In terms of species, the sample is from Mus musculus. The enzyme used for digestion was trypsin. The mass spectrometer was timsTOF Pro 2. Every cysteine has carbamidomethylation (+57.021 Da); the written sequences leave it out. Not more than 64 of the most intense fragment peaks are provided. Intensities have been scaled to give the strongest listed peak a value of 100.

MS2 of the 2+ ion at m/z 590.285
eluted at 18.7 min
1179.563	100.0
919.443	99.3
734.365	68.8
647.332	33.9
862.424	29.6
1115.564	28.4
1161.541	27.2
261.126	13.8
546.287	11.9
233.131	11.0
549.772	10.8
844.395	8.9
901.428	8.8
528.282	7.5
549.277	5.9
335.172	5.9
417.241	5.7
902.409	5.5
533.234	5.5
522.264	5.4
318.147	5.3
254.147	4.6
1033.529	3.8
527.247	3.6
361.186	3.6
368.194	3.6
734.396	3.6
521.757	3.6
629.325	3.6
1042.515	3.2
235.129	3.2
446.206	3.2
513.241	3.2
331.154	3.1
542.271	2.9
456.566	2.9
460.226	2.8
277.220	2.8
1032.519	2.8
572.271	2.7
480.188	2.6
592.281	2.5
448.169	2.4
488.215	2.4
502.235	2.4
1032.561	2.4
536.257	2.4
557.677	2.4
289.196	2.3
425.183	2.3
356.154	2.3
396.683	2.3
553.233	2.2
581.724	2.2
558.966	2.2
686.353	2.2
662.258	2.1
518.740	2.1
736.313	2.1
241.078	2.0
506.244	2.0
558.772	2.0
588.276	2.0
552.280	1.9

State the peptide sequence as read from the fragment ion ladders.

The precursor m/z of 590.285 at charge 2+ translates to a neutral mass of 1178.555 Da.

We read the y series from the C-terminus, starting from water plus a proton (19.018):
y? 417.241: +398.223 = residues not identified by this step
y? 546.287: +129.046 = E
y? 647.332: +101.045 = T
y? 734.365: +87.033 = S
y? 862.424: +128.059 = Q
y? 919.443: +57.019 = G
y? 1032.519: +113.076 = L/I
Subtracting the last y ion from MH+: 147.04 = M(+15.99)

b ladder (N-terminus first), start = proton (1.007):
b2 261.126: +260.119 = tentatively L/I + M(+15.99), or P + Y, order unknown
b3 318.147: +57.021 = G
b4 446.206: +128.059 = Q
b5 533.234: +87.028 = S

From these steps alone: M[+15.9949]LGQSTE(398.223 Da). I and L are not distinguished.

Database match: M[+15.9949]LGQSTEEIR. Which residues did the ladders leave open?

The gap of 398.223 is EIR, calculated 398.228.
Total: 1178.560 Da calculated, 1178.555 Da from the precursor.

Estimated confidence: 99%
Annotation:
* 1179.563 = parent
* 919.443 = y8
* 734.365 = y6
* 647.332 = y5
* 862.424 = y7
* 261.126 = b2
* 546.287 = y4
* 233.131 = a2
* 901.428 = y8-H2O
* 528.282 = y4-H2O
* 417.241 = y3
* 902.409 = y8-NH3
* 533.234 = b5
* 318.147 = b3
* 254.147 = b3-CH4SO
* 629.325 = y5-H2O
* 446.206 = b4
* 460.226 = y8 2+
* 1032.519 = y9